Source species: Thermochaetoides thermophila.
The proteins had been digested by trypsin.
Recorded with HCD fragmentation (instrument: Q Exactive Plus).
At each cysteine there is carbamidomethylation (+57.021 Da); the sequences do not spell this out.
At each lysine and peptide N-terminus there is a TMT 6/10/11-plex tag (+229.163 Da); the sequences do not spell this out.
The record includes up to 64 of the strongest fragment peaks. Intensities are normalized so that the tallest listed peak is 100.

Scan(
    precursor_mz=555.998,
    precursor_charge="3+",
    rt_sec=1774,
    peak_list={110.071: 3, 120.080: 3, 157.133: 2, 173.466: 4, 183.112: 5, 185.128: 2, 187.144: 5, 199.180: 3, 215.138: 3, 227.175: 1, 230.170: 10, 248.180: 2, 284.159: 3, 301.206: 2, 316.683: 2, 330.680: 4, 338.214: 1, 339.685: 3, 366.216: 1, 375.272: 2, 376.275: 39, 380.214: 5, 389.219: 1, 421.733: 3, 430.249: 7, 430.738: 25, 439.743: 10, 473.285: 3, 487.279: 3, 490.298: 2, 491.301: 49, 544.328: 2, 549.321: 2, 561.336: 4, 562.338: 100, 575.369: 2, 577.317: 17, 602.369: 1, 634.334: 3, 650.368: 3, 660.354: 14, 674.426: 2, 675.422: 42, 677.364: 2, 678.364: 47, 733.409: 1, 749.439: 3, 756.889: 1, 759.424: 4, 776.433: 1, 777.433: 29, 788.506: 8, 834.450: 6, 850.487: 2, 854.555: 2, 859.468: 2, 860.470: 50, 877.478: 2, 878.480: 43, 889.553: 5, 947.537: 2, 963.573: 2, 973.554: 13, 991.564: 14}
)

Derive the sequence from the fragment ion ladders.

Precursor record: m/z 555.998 | charge 3+ | neutral mass 1664.972 Da.

y ions: C-terminus first, starting mass water plus a proton (19.018):
y1 376.275: +357.257 = K(+229.16)
y2 491.301: +115.026 = D
y3 562.338: +71.037 = A
y4 675.422: +113.084 = L/I
y5 788.506: +113.084 = L/I
y6 889.553: +101.047 = T
MH+ - last y ion: 776.43 = an unresolved gap

b ladder as read from the N-terminus, with a proton (1.007) as the base:
b1 301.206: +300.199 = A with the terminal +229.16
b2 430.249: +129.043 = E
b3 577.317: +147.068 = F
b4 678.364: +101.047 = T
b5 777.433: +99.069 = V
b6 878.480: +101.047 = T
b7 991.564: +113.084 = L/I

So the match is AEFTVTLIADK, and its mass works out to 1664.975 Da. The steps do not tell L from I, so the letters chosen there are not shown by the ladders.

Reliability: 99%
Labelled peaks:
imm F 120.080
int(IA-28) 157.133
int(IA) 185.128
int(TL-28) 187.144
int(LI-28) 199.180
int(TL) 215.138
int(LI) 227.175
whole tag 230.170
b(1) 301.206
y(4)^2+ 338.214
y(1) 376.275
b(2) 430.249
y(2) 491.301
y(3)-18 544.328
a(3) 549.321
y(3) 562.338
b(3) 577.317
a(4) 650.368
b(4)-18 660.354
y(4) 675.422
b(4) 678.364
a(5) 749.439
b(5)-18 759.424
b(5) 777.433
y(5) 788.506
a(6) 850.487
b(6)-18 860.470
b(6) 878.480
y(6) 889.553
a(7) 963.573
b(7)-18 973.554
b(7) 991.564